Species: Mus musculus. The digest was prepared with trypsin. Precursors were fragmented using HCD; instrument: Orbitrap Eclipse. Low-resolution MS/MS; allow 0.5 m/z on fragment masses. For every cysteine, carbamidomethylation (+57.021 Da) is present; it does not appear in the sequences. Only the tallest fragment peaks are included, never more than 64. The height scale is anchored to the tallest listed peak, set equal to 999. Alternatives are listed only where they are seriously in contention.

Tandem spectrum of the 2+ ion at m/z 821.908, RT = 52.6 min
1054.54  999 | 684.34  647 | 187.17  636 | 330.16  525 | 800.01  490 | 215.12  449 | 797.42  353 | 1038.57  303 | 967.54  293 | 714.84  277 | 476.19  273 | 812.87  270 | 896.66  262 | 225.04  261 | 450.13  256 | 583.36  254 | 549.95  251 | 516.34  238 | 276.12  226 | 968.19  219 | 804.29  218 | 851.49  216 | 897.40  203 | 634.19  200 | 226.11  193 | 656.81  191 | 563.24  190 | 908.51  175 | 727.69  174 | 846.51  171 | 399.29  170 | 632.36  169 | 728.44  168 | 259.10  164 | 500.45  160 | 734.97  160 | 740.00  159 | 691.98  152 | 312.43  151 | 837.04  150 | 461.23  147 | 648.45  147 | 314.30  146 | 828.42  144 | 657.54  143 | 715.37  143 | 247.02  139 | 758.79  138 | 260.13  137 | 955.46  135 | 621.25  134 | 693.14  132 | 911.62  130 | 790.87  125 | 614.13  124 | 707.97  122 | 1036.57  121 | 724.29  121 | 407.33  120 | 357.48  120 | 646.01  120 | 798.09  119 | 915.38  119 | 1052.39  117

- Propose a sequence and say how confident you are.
  TLDMQSGIIHAAEEK, near certain

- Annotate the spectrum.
  276.12 → y(2)
476.19 → y(4)
684.34 → y(6)
797.42 → y(7)
399.29 → y(7)++
967.54 → y(9)
1054.54 → y(10)
657.54 → y(12)++
714.84 → y(13)++
215.12 → b(2)
330.16 → b(3)
461.23 → b(4)
846.51 → b(8)
259.10 → y(2)-NH3
1036.57 → y(10)-H2O
828.42 → b(8)-H2O
187.17 → a(2)
812.87 → precursor-H2O++